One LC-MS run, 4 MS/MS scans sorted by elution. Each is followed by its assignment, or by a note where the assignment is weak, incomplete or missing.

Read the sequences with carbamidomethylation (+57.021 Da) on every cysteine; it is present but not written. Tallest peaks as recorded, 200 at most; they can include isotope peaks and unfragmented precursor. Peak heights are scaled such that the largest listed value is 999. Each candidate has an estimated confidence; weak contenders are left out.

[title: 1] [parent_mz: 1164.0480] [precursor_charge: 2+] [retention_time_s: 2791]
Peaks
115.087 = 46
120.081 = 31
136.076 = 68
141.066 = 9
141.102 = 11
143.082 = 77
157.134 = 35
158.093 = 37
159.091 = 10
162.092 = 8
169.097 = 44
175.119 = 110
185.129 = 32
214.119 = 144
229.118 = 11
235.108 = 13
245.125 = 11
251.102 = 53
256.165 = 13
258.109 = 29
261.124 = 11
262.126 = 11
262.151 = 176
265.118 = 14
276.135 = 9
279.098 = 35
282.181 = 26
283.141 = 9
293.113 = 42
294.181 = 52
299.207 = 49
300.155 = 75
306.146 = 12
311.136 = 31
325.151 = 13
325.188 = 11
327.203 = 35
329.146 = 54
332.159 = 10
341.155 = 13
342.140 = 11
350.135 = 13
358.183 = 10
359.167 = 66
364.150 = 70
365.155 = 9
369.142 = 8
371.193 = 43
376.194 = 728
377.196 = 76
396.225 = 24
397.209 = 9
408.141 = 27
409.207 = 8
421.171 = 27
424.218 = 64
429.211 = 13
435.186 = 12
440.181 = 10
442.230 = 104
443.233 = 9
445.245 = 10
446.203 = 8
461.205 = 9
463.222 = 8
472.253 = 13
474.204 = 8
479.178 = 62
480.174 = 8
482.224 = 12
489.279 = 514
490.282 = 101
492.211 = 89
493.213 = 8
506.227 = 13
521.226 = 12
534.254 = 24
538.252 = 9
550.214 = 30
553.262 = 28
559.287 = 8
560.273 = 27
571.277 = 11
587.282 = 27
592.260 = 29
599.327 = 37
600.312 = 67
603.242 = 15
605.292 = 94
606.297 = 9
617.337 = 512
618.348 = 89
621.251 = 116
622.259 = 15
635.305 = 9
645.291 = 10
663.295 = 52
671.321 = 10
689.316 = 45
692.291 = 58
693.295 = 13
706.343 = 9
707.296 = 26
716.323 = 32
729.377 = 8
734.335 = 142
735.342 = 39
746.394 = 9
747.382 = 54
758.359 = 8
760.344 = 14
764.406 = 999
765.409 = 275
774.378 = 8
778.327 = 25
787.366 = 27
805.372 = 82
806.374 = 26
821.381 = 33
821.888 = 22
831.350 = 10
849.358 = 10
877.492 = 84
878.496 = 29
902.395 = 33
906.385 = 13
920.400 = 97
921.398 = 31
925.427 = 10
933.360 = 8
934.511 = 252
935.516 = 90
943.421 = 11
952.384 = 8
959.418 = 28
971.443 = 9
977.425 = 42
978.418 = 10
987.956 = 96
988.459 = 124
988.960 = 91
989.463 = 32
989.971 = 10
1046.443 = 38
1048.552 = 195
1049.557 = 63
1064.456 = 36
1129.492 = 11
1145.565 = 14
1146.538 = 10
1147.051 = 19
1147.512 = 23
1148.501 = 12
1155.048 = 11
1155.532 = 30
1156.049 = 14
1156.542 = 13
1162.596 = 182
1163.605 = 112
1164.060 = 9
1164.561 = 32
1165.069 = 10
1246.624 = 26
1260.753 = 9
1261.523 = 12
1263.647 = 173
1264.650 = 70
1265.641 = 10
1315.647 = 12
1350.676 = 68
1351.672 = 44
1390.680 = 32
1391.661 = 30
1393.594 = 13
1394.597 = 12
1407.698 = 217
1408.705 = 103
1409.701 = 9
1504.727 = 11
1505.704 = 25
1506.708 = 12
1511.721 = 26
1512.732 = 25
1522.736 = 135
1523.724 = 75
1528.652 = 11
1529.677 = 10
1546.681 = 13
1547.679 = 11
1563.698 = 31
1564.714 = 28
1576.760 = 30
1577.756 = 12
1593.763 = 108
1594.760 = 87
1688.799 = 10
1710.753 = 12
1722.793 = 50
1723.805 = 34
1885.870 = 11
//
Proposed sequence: AAALDYEADGSTNNGIFQINSR
Posterior probability: 99%
Could also be: -
Calculated monoisotopic mass: 2326.0826 Da | Bonds covered: 19 of 21
Ion assignments:
- 175.119: y1
- 262.151: y2
- 376.194: y3
- 489.279: y4
- 617.337: y5
- 764.406: y6
- 877.492: y7
- 934.511: y8
- 1048.552: y9
- 1263.647: y11
- 1350.676: y12
- 1407.698: y13
- 1522.736: y14
- 1593.763: y15
- 1722.793: y16
- 1885.870: y17
- 143.082: b2
- 214.119: b3
- 327.203: b4
- 442.230: b5
- 605.292: b6
- 734.335: b7
- 805.372: b8
- 920.400: b9
- 977.425: b10
- 1064.456: b11
- 1393.594: b14
- 1563.698: b16
- 1710.753: b17
- 158.093: y1-NH3
- 245.125: y2-NH3
- 358.183: y3-H2O
- 359.167: y3-NH3
- 472.253: y4-NH3
- 599.327: y5-H2O
- 600.312: y5-NH3
- 746.394: y6-H2O
- 747.382: y6-NH3
- 1145.565: y10-NH3
- 1246.624: y11-NH3
- 1390.680: y13-NH3
- 1504.727: y14-H2O
- 1505.704: y14-NH3
- 424.218: b5-H2O
- 587.282: b6-H2O
- 716.323: b7-H2O
- 787.366: b8-H2O
- 902.395: b9-H2O
- 959.418: b10-H2O
- 1046.443: b11-H2O
- 1261.523: b13-H2O
- 115.087: a2
- 299.207: a4
- 706.343: a7
- 1155.048: p-H2O²⁺
- 1155.532: p-NH3²⁺
- 157.134: int(AL-CO)
- 185.129: int(AL)
- 229.118: int(LD)
- 251.102: int(DY-CO)
- 256.165: int(AAL)
- 265.118: int(YE-CO)
- 276.135: int(FQ)
- 279.098: int(DY)
- 293.113: int(YE)
- 300.155: int(ALD)
- 364.150: int(YEA)
- 371.193: int(AALD)
- 408.141: int(DYE)
- 463.222: int(ALDY)
- 479.178: int(DYEA)
- 521.226: int(LDYE)
- 120.081: Imm-F
- 136.076: Imm-Y
- 365.155: int(YEA) M+1
- 377.196: y3 M+1
- 443.233: b5 M+1
- 490.282: y4 M+1
- 606.297: b6 M+1
- 735.342: b7 M+1
- 765.409: y6 M+1
- 806.374: b8 M+1
- 878.496: y7 M+1
- 921.398: b9 M+1
- 935.516: y8 M+1
- 1049.557: y9 M+1
- 1264.650: y11 M+1
- 1351.672: y12 M+1
- 1394.597: b14 M+1
- 1408.705: y13 M+1
- 1409.701: y13 M+2
- 1506.708: y14-NH3 M+1
- 1564.714: b16 M+1
- 1594.760: y15 M+1
- 1723.805: y16 M+1

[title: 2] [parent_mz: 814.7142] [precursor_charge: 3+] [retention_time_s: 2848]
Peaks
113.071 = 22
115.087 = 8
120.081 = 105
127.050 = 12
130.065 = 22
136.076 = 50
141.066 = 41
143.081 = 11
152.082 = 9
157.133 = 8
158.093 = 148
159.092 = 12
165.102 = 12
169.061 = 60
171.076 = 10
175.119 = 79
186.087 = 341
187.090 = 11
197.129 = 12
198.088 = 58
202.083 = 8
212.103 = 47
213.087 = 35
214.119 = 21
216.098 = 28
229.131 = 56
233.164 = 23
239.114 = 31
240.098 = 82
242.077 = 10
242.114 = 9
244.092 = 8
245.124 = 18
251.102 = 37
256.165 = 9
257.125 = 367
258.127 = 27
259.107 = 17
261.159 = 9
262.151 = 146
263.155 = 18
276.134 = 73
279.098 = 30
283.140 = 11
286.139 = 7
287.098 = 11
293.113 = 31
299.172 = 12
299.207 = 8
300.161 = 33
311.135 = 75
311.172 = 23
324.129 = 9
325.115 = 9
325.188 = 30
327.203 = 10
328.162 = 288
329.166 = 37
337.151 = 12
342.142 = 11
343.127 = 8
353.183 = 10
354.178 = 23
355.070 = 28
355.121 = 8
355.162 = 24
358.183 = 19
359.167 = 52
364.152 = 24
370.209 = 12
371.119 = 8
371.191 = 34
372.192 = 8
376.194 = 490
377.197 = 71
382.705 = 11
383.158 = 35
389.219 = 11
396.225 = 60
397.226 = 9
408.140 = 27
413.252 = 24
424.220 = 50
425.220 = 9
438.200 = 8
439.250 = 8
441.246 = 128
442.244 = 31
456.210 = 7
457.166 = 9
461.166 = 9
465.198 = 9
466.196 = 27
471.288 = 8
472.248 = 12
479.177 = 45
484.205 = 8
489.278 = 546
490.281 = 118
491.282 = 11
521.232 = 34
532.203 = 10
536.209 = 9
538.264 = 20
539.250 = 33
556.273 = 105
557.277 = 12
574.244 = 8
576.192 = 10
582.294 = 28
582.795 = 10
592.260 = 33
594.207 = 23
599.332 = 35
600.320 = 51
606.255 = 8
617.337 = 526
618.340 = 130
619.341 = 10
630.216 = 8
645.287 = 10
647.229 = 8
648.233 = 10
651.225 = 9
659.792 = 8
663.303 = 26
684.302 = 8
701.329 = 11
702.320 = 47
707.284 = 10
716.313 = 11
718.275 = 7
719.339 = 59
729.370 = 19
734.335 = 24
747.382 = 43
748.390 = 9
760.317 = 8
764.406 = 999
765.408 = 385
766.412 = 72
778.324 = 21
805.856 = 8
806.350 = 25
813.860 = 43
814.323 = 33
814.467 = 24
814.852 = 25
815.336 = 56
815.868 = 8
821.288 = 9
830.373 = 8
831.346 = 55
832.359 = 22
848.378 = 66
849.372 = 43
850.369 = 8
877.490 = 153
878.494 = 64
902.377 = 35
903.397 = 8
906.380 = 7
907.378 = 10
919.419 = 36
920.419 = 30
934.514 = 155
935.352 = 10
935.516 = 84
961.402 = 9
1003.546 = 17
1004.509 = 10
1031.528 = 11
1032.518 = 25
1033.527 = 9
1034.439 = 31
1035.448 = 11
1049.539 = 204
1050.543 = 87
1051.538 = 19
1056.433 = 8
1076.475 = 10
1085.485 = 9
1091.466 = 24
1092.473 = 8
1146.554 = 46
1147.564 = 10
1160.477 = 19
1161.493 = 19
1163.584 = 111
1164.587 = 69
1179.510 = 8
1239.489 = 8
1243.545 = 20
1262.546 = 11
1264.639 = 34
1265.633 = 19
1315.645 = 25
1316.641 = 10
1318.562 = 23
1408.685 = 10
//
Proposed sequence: NAAALDYEADGSTNN[Deamidated]GIFQINSR
Posterior probability: 99%
Could also be: -
Calculated monoisotopic mass: 2441.1095 Da | Bonds covered: 21 of 22
Ion assignments:
- 175.119: y1
- 262.151: y2
- 376.194: y3
- 489.278: y4
- 617.337: y5
- 764.406: y6
- 382.705: y6²⁺
- 877.490: y7
- 439.250: y7²⁺
- 934.514: y8
- 1049.539: y9
- 1163.584: y10
- 582.294: y10²⁺
- 1264.639: y11
- 1408.685: y13
- 186.087: b2
- 257.125: b3
- 328.162: b4
- 441.246: b5
- 556.273: b6
- 719.339: b7
- 848.378: b8
- 919.419: b9
- 1034.439: b10
- 1091.466: b11
- 245.124: y2-NH3
- 358.183: y3-H2O
- 359.167: y3-NH3
- 472.248: y4-NH3
- 599.332: y5-H2O
- 747.382: y6-NH3
- 1031.528: y9-H2O
- 1032.518: y9-NH3
- 1146.554: y10-NH3
- 169.061: b2-NH3
- 239.114: b3-H2O
- 240.098: b3-NH3
- 311.135: b4-NH3
- 424.220: b5-NH3
- 538.264: b6-H2O
- 539.250: b6-NH3
- 701.329: b7-H2O
- 830.373: b8-H2O
- 831.346: b8-NH3
- 1160.477: b12-H2O
- 158.093: a2
- 229.131: a3
- 413.252: a5
- 115.087: int(AA-CO)
- 143.081: int(AA)
- 198.088: int(TN-H2O)
- 202.083: int(NS)
- 214.119: int(AAA)
- 216.098: int(TN)
- 233.164: int(IF-CO)
- 244.092: int(ADG)
- 251.102: int(DY-CO)
- 256.165: int(AAL)
- 261.159: int(IF)
- 276.134: int(FQ)
- 279.098: int(DY)
- 286.139: int(N[Deamidated]GI)
- 287.098: int(NN[Deamidated]G)
- 293.113: int(YE)
- 327.203: int(AAAL)
- 364.152: int(YEA)
- 371.191: int(AALD)
- 389.219: int(IFQ)
- 408.140: int(DYE)
- 479.177: int(DYEA)
- 120.081: Imm-F
- 136.076: Imm-Y
- 187.090: b2 M+1
- 258.127: b3 M+1
- 263.155: y2 M+1
- 329.166: b4 M+1
- 372.192: int(AALD) M+1
- 377.197: y3 M+1
- 425.220: b5-NH3 M+1
- 490.281: y4 M+1
- 491.282: y4 M+2
- 557.277: b6 M+1
- 582.795: y10²⁺ M+1
- 618.340: y5 M+1
- 619.341: y5 M+2
- 748.390: y6-NH3 M+1
- 765.408: y6 M+1
- 766.412: y6 M+2
- 878.494: y7 M+1
- 920.419: b9 M+1
- 935.516: y8 M+1
- 1033.527: y9-NH3 M+1
- 1035.448: b10 M+1
- 1050.543: y9 M+1
- 1051.538: y9 M+2
- 1092.473: b11 M+1
- 1147.564: y10-NH3 M+1
- 1164.587: y10 M+1
- 1265.633: y11 M+1

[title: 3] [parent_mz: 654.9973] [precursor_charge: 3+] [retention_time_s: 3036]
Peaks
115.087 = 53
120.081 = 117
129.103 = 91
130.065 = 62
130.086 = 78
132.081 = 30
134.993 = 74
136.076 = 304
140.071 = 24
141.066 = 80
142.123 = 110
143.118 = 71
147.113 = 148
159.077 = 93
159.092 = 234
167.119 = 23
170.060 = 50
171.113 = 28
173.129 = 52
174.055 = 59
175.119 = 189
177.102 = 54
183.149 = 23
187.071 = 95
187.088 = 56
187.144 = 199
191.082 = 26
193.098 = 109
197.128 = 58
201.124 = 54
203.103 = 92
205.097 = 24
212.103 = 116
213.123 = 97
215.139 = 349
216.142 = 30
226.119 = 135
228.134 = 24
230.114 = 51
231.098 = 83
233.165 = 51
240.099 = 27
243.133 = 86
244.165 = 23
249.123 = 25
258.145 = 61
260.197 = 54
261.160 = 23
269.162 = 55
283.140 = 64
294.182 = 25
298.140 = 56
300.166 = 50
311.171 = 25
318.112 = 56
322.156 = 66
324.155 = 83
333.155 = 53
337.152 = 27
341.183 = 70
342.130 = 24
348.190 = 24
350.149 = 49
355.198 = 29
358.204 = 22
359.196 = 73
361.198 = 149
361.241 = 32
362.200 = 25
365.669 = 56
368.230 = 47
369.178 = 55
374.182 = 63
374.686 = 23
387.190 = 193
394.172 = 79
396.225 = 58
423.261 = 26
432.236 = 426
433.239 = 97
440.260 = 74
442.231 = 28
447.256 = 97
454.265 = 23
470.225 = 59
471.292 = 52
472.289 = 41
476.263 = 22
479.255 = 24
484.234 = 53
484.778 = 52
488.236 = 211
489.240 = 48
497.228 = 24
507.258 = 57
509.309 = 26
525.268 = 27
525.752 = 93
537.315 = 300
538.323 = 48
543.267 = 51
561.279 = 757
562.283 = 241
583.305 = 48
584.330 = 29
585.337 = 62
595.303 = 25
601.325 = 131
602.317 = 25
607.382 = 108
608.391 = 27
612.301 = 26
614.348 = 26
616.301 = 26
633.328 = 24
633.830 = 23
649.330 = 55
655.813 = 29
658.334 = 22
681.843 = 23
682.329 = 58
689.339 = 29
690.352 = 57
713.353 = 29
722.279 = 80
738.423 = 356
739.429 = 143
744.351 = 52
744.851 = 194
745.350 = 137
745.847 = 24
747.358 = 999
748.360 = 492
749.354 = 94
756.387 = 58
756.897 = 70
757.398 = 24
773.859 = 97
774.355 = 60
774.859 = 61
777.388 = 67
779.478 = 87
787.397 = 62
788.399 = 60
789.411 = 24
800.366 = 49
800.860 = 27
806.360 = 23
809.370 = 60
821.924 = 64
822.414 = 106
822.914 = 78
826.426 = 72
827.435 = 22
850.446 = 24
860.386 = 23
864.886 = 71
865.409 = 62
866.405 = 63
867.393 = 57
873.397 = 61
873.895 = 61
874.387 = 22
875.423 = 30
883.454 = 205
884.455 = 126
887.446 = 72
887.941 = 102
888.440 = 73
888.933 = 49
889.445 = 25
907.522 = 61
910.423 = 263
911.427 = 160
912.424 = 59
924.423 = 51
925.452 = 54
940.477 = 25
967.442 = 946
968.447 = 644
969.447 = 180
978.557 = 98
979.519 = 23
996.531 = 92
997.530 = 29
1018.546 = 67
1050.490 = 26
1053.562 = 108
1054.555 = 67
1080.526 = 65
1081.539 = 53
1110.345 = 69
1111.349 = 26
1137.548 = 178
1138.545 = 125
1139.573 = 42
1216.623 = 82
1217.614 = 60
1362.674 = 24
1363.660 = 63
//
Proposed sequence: KITQ[Deamidated]EPQGLGYWEAWR
Posterior probability: 80%
Could also be: KITQEPQ[Deamidated]GLGYWEAWR (prob. 20%)
The fragments leave the site open.
Ion assignments for the leading candidate:
- 175.119: y1
- 361.198: y2
- 432.236: y3
- 561.279: y4
- 747.358: y5
- 374.182: y5²⁺
- 910.423: y6
- 967.442: y7
- 1080.526: y8
- 1137.548: y9
- 612.301: y15³⁺
- 601.325: b5
- 826.426: b7
- 883.454: b8
- 442.231: b8²⁺
- 996.531: b9
- 1053.562: b10
- 1216.623: b11
- 543.267: y4-H2O
- 365.669: y5-NH3²⁺
- 454.265: b4-H2O
- 583.305: b5-H2O
- 979.519: b9-NH3
- 143.118: int(GL-CO)
- 171.113: int(GL)
- 187.144: int(IT-CO)
- 197.128: int(IT-H2O)
- 203.103: int(TQ[Deamidated]-CO)
- 215.139: int(IT)
- 226.119: int(PQ)
- 228.134: int(GLG)
- 231.098: int(TQ[Deamidated])
- 283.140: int(PQG)
- 322.156: int(YW-CO)
- 350.149: int(YW)
- 396.225: int(PQGL)
- 136.076: Imm-Y
- 159.092: Imm-W
- 216.142: int(IT) M+1
- 362.200: y2 M+1
- 374.686: y5²⁺ M+1
- 433.239: y3 M+1
- 562.283: y4 M+1
- 748.360: y5 M+1
- 827.435: b7 M+1
- 884.455: b8 M+1
- 911.427: y6 M+1
- 912.424: y6 M+2
- 968.447: y7 M+1
- 969.447: y7 M+2
- 997.530: b9 M+1
- 1081.539: y8 M+1
- 1138.545: y9 M+1

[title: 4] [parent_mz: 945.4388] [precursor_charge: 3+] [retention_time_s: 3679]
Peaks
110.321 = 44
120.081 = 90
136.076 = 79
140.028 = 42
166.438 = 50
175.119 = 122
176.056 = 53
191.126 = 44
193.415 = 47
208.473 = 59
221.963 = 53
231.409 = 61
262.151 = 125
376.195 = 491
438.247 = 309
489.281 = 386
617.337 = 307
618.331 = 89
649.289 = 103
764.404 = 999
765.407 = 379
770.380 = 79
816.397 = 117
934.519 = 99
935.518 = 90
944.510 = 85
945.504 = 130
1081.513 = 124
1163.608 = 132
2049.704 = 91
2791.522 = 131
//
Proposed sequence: TSGFNAAALDYEADGSTNNGIFQINSR selected as M+1
Posterior probability: 75%
Could also be: TSGFNAAALDYEADGSTNN[Deamidated]GIFQINSR (prob. 10%)
The 1 Da shift has two readings: isotope or deamidation.
Ion assignments for the leading candidate:
- 175.119: y1
- 262.151: y2
- 376.195: y3
- 489.281: y4
- 617.337: y5
- 764.404: y6
- 934.519: y8
- 649.289: b7
- 816.397: b9-NH3
- 120.081: Imm-F
- 136.076: Imm-Y
- 765.407: y6 M+1
- 935.518: y8 M+1

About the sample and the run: The biological source of the sample is Homo sapiens. Fragmentation mode: HCD.